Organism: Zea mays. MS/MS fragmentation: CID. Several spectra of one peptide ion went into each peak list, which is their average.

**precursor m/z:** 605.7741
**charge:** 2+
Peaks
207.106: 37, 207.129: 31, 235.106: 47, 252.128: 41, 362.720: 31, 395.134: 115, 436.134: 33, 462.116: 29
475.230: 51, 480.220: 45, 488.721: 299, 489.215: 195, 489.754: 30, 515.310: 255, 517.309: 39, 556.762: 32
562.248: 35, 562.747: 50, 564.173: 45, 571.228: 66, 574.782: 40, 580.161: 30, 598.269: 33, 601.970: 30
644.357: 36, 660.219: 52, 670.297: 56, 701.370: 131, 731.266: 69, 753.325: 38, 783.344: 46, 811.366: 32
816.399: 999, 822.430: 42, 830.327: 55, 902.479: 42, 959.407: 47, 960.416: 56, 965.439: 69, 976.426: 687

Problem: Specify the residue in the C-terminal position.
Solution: Lysine (K)

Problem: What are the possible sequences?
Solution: SFC[+57.0215]N[+0.9840]GEPTAVK - 0.99

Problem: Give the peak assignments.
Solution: 207.106 [a(2)+], 235.106 [b(2)+], 395.134 [b(3)+], 462.116 [internal C[+57.0215]N[+0.9840]GE], 488.721 [y(9)++], 489.215 [y(9)++ isotope], 515.310 [y(5)+], 562.248 [y(10)++], 644.357 [y(6)+], 701.370 [y(7)+], 816.399 [y(8)+], 959.407 [y(9)-NH3+], 960.416 [y(9)-NH3+ isotope], 976.426 [y(9)+]

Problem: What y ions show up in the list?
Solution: y5, y6, y7, y8, y9 and y10.

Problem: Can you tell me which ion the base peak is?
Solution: m/z 816.399 represents y(8)+, namely the last 8 residues (NGEPTAVK), charge 1+.

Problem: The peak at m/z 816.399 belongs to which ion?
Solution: The peak at m/z 816.399 is the ion y(8)+, which here means the last 8 residues (NGEPTAVK), charge 1+.